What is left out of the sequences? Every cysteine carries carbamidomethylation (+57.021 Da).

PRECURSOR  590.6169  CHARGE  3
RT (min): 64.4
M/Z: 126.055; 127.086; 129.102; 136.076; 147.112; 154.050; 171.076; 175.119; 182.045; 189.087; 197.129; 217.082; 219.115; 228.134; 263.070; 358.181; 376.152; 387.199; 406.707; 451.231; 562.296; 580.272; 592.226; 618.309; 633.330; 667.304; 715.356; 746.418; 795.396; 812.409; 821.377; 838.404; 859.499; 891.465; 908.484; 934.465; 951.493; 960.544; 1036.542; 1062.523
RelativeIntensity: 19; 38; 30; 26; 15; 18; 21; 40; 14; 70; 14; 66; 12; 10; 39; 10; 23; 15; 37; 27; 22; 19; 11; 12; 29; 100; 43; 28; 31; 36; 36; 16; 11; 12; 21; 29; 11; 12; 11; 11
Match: SEIDM(+15.99)VQIK(+43.01)SEFER
Conf.: 90%
Error: -0.7 ppm; Share of listed intensity explained: 49%; Cleavages seen: 8 of 13; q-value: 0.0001; Organism: Dreissena polymorpha; Observed mass: 1768.829 Da; Order not shown by the fragments: S1-E2, I3-M5, V6-Q7, F12-E13
Peak identities: 175.12 -> y1, 189.09 -> a2, 217.08 -> b2, 228.13 -> internal VQ, 263.07 -> internal DM(+15.99), 376.15 -> internal IDM(+15.99), 451.23 -> y3, 580.27 -> y4, 592.23 -> b5, 667.30 -> y5, 821.38 -> y6-17, 838.40 -> y6, 934.47 -> y7-17, 951.49 -> y7, 1062.52 -> y8-17

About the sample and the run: organism=Dreissena polymorpha. Digestion of the proteins employed trypsin. The mass spectrometer was Q Exactive.